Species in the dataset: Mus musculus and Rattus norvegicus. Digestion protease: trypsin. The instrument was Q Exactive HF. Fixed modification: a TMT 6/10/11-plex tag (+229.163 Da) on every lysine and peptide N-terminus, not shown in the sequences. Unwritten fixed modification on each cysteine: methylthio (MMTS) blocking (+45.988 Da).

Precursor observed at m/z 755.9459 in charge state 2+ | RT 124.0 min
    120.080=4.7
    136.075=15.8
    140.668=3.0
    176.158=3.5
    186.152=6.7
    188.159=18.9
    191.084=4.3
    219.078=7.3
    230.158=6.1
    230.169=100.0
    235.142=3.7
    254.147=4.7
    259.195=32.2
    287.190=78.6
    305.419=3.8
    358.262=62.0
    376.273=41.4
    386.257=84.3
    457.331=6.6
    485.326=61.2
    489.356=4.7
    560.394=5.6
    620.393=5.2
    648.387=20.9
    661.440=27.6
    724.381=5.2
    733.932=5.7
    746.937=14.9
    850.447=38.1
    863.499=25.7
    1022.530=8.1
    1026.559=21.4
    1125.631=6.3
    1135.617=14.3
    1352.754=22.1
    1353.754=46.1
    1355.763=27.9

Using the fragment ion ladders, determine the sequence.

The neutral mass calculated from the precursor m/z 755.9459 and charge 2+ is 1509.877 Da.

y series, read from the C-terminus, beginning at water plus a proton (19.018):
y1 376.273: +357.255 = K(+229.16)
y2 489.356: +113.083 = L/I
y3 560.394: +71.038 = A
y4 661.440: +101.046 = T
y6 863.499: +202.059 = maybe A + M, or D + S; order not shown
y7 1026.559: +163.060 = Y
y8 1125.631: +99.072 = V
From the last y ion up to MH+: 385.25 = maybe R, or G + V, after taking off the terminal +229.16; order not shown

b ladder, read from the N-terminal end, beginning with a proton (1.007):
b1 287.190: +286.183 = G with the terminal +229.16
b2 386.257: +99.067 = V
b3 485.326: +99.069 = V
b4 648.387: +163.061 = Y
b6 850.447: +202.060 = maybe A + M, or D + S; order not shown
b8 1022.530: +172.083 = maybe A + T; order not shown
b9 1135.617: +113.087 = L/I
From the last b ion to the whole peptide (MH+ - H2O): 357.26 = K(+229.16)

The steps fix GVVY<gap 202.060>TALK, where a mass stands for residues that they leave open. L stands for leucine or isoleucine, which have the same mass.

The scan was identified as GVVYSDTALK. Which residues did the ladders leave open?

202.060: SD, 202.059 by calculation
Total: 1509.881 Da calculated, 1509.877 Da from the precursor.

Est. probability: 99%
Marked peaks: 136.075 Imm-Y, 230.169 intact tag, 259.195 a1, 287.190 b1, 358.262 a2, 376.273 y1, 386.257 b2, 457.331 a3, 485.326 b3, 489.356 y2, 560.394 y3, 620.393 a4, 648.387 b4, 661.440 y4, 746.937 precursor-H2O^2+, 850.447 b6, 863.499 y6, 1022.530 b8, 1026.559 y7, 1125.631 y8, 1135.617 b9